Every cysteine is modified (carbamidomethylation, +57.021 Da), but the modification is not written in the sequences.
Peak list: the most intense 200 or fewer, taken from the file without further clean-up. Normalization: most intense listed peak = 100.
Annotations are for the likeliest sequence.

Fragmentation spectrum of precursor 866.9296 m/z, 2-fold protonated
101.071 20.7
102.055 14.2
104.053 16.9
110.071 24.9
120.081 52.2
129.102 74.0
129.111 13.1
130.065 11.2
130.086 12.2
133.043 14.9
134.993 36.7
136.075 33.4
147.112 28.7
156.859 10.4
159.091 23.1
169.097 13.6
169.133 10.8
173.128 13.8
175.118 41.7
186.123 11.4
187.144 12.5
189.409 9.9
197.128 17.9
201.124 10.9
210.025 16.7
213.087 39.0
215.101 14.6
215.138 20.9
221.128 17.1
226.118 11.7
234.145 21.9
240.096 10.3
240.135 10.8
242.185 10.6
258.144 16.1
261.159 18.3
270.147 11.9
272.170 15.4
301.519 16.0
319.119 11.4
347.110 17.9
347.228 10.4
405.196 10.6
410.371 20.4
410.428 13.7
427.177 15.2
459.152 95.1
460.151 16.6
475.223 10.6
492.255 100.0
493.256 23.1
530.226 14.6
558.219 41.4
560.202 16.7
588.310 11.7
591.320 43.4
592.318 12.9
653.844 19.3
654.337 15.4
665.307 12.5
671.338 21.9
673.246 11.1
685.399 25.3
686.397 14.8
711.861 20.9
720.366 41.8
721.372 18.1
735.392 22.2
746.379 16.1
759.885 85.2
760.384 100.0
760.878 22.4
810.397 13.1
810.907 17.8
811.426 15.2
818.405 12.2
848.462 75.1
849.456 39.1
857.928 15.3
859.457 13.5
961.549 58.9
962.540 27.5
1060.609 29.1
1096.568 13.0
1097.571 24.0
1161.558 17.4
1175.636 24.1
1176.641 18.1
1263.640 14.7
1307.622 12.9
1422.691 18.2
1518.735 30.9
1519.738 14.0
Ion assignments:
- y1 +R, 175.118
- y4 +PGY, 492.255
- y5 +V, 591.320
- y6 +E, 720.366
- y7 +K, 848.462
- y8 +I, 961.549
- y9 +V, 1060.609
- y10 +D, 1175.636
- y10(2+), 588.310
- y11(2+) +M, 653.844
- y13 +PD, 1518.735
- y13(2+), 759.885
- y14(2+) +T, 810.397
- b2 +[+42.0106]-AT, 215.101
- b4 +PD, 427.177
- b5 +M, 558.219
- b6 +D, 673.246
- y4-NH3, 475.223
- a5, 530.226
- p-H2O(2+), 857.928
- internal PDMD, 459.152
- immonium E, 102.055
- immonium M, 104.053
- immonium R, 129.111
- immonium Y, 136.075
- internal PDMD iso1, 460.151
- y4 iso1, 493.256
- y5 iso1, 592.318
- y6 iso1, 721.372
- y13(2+) iso1, 760.384
- y10 iso1, 1176.641
- y13 iso1, 1519.738
Peptide call: [+42.0106]-ATPDMDVIKEVPGYR 99%
Mods: acetylation on the N-terminus; Formula: C76H121N19O25S; Theoretical neutral mass: 1731.8502 Da; Error: -3.2 ppm; Explained intensity: 48%; Bonds covered: 11 of 14; Neutral mass: 1731.845 Da; Stretches of unproven order: P3-D4, P12-Y14

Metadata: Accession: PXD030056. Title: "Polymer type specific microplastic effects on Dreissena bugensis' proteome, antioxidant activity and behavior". Organism of origin: Dreissena rostriformis bugensis. The sample: material: digestive gland. The peptides come from proteins digested with trypsin. Tandem mass spectra were obtained on Q Exactive HF-X.